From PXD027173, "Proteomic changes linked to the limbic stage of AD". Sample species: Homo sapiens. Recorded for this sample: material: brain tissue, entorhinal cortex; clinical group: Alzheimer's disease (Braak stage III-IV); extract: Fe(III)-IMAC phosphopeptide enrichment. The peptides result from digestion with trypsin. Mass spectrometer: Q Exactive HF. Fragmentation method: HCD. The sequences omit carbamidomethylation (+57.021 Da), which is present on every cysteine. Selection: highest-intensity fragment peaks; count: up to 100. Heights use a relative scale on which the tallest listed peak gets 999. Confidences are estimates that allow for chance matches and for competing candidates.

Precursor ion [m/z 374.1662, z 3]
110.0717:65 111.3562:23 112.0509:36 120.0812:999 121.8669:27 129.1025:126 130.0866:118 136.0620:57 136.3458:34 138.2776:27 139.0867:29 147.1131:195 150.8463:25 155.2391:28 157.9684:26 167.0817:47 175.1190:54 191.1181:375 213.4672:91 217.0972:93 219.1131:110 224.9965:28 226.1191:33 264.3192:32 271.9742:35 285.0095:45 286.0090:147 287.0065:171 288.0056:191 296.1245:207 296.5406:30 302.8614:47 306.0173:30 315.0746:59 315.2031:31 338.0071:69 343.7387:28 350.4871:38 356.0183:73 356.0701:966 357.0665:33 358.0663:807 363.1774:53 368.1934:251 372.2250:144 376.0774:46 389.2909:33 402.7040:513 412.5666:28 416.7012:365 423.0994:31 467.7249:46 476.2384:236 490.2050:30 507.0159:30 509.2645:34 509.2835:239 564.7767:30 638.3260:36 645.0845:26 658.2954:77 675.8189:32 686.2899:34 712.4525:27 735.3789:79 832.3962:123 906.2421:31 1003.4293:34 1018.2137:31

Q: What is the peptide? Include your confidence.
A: AFS(ph)PEHGPAK
Certainty: near certain, 99%

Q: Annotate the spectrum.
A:
imm. H 110.0717
imm. F 120.0812
y(1)-H2O+ 129.1025
y(1)-NH3+ 130.0866
y(1)+ 147.1131
a(2)+ 191.1181
b(2)+ 219.1131
GPA internal 226.1191
FS(ph) internal 315.0746
y(3)+ 315.2031
y(9)+++ 350.4871
HGPA internal 363.1774
y(7)++ 368.1934
y(4)+ 372.2250
y(8)-H3PO4++ 402.7040
y(9)-H3PO4++ 476.2384
y(5)+ 509.2835
y(6)+ 638.3260
y(7)+ 735.3789